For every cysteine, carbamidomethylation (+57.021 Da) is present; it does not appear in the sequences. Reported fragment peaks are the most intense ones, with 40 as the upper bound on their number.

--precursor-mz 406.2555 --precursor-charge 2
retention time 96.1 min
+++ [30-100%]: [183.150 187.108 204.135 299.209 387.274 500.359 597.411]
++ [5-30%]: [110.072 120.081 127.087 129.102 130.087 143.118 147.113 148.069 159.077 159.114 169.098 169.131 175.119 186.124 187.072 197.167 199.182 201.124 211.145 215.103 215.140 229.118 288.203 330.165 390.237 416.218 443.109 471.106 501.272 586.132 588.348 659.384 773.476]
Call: DVPLVLR - very strong, 98%
Modified residues: none
Chemical formula: C37H66N10O10
Error: +0.1 ppm
Intensity explained: 61%
Protein: Acyltransferase (CELE_Y53G8B.2, Q9N4S3)
Protein's organism: Caenorhabditis elegans
Observed mass: 810.496 Da
Order taken from the database: D1-V2
Fragment annotation:
- 175.119: y1
- 183.150: int PL-CO
- 187.108: a2
- 211.145: int PL
- 215.103: b2
- 288.203: y2
- 299.209: y5(2+)
- 387.274: y3
- 500.359: y4
- 597.411: y5

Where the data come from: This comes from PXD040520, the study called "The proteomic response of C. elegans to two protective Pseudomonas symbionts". Sample from Caenorhabditis elegans. The study asks how two protective Pseudomonas isolates from the natural C. elegans microbiota change the host proteome. Wild-type worms were raised on peptone-free medium plates with lawns of P. lurida MYb11, P. fluorescens MYb115 or the control E. coli OP50, and were harvested as young adults, with four biological replicates per diet. Sample details: material: whole body; genotype: wild type; treatment: Escherichia coli OP50 (control); time: 12 h post L4 (young adult); medium: peptone-free medium plates. The peptides come from proteins digested with trypsin. Acquired on Orbitrap Fusion Lumos with HCD.